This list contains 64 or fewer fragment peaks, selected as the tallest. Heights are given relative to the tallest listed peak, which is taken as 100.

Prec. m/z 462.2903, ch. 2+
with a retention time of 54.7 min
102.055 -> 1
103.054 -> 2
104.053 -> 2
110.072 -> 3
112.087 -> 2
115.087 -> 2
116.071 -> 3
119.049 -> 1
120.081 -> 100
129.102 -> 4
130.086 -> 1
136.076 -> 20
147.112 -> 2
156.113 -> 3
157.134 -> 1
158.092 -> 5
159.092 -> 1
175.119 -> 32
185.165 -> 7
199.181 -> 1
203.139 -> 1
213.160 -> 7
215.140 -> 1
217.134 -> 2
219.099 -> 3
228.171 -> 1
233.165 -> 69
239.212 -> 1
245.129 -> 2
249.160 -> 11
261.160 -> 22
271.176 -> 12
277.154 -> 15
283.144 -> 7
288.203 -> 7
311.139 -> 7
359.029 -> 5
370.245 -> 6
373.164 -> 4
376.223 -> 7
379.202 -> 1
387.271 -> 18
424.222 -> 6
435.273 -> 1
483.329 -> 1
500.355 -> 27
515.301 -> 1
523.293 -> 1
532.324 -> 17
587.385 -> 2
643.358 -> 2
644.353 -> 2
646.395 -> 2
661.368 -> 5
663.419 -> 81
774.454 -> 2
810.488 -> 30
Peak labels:
112.087,immonium R-NH3
120.081,immonium F
136.076,immonium Y
158.092,y1-NH3+
175.119,y1+
185.165,IV-CO internal
213.160,IV internal
233.165,a2+
249.160,YI-CO internal
261.160,b2+
271.176,y2-NH3+
277.154,YI internal
283.144,FY-CO internal
288.203,y2+
311.139,FY internal
370.245,y3-NH3+
376.223,YIV internal
387.271,y3+
424.222,b3+
483.329,y4-NH3+
500.355,y4+
523.293,FYIV internal
646.395,y5-NH3+
663.419,y5+
810.488,y6+
First choice: IFYIVIR [99%]
Modifications: none; Error: +2.2 ppm; Share of listed intensity explained: 86%; Backbone bonds with an ion: 6 of 6; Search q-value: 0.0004; Precursor neutral mass: 922.566 Da
Likely also present: FLEPFLR, 2+, precursor 461.26. Ions: y3+ 435.273, y4+ 532.324, y5+ 661.368, y6+ 774.454

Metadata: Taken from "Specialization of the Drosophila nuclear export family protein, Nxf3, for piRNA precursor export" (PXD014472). The sample was taken from Drosophila melanogaster. Experimental condition: strain: w1118; material: ovary; genotype: wild type (control); time: 3-5 days old; treatment: Nxf3 immunoprecipitation; extract: anti-Nxf3 immunoprecipitate, on-bead trypsin digest. Protein digestion was performed with trypsin. The instrument in this experiment was Q Exactive HF; ions were fragmented by HCD.